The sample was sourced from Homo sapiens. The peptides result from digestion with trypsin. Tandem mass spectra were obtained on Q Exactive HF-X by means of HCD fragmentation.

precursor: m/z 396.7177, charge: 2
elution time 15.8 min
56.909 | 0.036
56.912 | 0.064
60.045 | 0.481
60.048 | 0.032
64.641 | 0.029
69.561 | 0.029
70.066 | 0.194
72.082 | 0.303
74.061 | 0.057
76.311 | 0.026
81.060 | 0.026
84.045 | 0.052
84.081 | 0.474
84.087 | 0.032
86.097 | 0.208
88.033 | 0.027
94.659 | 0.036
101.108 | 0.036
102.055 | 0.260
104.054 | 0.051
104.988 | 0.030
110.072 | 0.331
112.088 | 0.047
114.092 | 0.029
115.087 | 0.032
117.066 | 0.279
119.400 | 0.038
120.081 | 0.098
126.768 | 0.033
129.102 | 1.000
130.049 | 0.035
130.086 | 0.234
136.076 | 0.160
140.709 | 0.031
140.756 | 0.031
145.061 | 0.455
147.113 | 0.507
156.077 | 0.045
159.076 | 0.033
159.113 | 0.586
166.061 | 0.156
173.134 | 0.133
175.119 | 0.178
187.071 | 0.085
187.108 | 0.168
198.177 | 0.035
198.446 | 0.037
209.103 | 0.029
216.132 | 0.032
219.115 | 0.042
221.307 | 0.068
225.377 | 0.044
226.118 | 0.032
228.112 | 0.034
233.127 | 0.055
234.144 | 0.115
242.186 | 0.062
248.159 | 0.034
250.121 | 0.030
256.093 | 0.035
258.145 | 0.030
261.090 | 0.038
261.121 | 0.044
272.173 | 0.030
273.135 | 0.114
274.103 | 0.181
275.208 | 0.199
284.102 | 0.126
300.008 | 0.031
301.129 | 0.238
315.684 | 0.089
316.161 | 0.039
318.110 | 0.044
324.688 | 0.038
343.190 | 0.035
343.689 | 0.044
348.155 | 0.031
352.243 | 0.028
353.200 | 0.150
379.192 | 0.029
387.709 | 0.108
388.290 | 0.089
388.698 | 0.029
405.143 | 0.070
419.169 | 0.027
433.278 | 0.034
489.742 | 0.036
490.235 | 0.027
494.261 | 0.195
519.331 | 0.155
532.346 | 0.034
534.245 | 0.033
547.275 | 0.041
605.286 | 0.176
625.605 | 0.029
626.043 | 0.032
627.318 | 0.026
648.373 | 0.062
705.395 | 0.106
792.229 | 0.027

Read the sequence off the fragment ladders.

For the precursor at m/z 396.7177 in charge state 2+, the neutral mass is 791.421 Da.

Reading the y ions from the C-terminus, with water plus a proton (19.018) as the start:
y1 147.113: +128.095 = K
y2 275.208: +128.095 = K
y3 388.290: +113.082 = L/I
y4 519.331: +131.041 = M
y5 648.373: +129.042 = E
y6 705.395: +57.022 = G
Gap between the last y ion and the whole peptide (MH+): 87.03 = S

Series: b; read from: N-terminus; start: a proton (1.007):
b2 145.061: +144.054 = a gap consistent with G + S
b3 274.103: +129.042 = E
b4 405.143: +131.040 = M
Final b -> MH+ less water: 369.27 = residues left unassigned

Result: SGEMIKK, 791.421 Da (calculated). Caveat: nothing in these steps tells L from I.

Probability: 99%
Marked peaks: y1-H2O 129.102, y1 147.113, a1 60.045, immonium K-NH3 84.081, b2 145.061, a2 117.066, immonium E 102.055, y1-NH3 130.086, immonium L/I 86.097, y2 275.208, b3 274.103, y4 519.331, y6^2 353.200, precursor-H2O^2 387.709, y6 705.395, y5-H2O^2 315.684, y3 388.290, b4 405.143, y5 648.373, immonium E-H2O 84.045, immonium M 104.054, internal GEM 318.110, y5^2 324.688, immonium K 101.108, b3-H2O 256.093